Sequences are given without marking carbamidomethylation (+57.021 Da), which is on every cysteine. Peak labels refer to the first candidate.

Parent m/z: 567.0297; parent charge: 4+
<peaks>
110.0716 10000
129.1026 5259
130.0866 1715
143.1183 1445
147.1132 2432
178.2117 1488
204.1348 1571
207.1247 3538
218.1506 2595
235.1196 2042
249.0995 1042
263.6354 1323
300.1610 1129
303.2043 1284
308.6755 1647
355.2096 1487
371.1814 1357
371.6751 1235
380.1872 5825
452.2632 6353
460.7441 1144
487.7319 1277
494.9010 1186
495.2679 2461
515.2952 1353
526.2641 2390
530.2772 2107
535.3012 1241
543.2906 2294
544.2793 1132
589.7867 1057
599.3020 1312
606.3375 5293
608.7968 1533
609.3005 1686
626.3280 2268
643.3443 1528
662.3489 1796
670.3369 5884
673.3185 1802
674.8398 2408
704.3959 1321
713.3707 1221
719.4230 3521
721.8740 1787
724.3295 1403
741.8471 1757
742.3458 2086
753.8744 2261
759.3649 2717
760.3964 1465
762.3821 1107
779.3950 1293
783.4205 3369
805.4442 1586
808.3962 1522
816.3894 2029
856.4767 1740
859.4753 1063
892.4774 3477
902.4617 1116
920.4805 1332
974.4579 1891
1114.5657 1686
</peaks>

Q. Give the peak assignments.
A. 147.11 [y1], 218.15 [y2], 355.21 [y3], 452.26 [y4], 599.30 [y5], 670.34 [y6], 783.42 [y7], 920.48 [y8], 460.74 [y8^2], 589.79 [y10^2], 674.84 [y12^2], 753.87 [y14^2], 543.29 [b4], 759.36 [b6], 380.19 [b6^2], 816.39 [b7], 974.46 [b9], 487.73 [b9^2], 544.28 [b10^2], 608.80 [b11^2], 673.32 [b12^2], 741.85 [b13^2], 494.90 [b13^3], 129.10 [y1-18], 130.09 [y1-17], 535.30 [y5-64], 606.34 [y6-64], 719.42 [y7-64], 856.48 [y8-64], 1114.57 [y10-64], 721.87 [y14-64^2], 526.26 [b4-17], 263.64 [b4-17^2], 626.33 [b5-18], 742.35 [b6-17], 371.18 [b6-18^2], 371.68 [b6-17^2], 515.30 [a4], 207.12 [int. PH-28], 235.12 [int. PH], 300.16 [int. GIE], 110.07 [H immonium], 609.30 [b11^2+i]

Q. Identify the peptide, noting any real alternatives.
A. KREETN(+0.98)GTGIEEHIAM(+15.99)PHAK
Estimated confidence: 0.99
Alternative assignments: none in contention

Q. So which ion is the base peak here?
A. At m/z 110.0716 the ion is H immonium, which denotes the immonium ion of histidine.

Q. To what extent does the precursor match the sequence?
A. Since the calculated m/z is 567.0287, the error works out to +1.8 ppm.

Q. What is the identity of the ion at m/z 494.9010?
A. m/z: 494.9010 | Ion: b13^3 | Description: the first 13 residues (KREETNGTGIEEH), charge 3+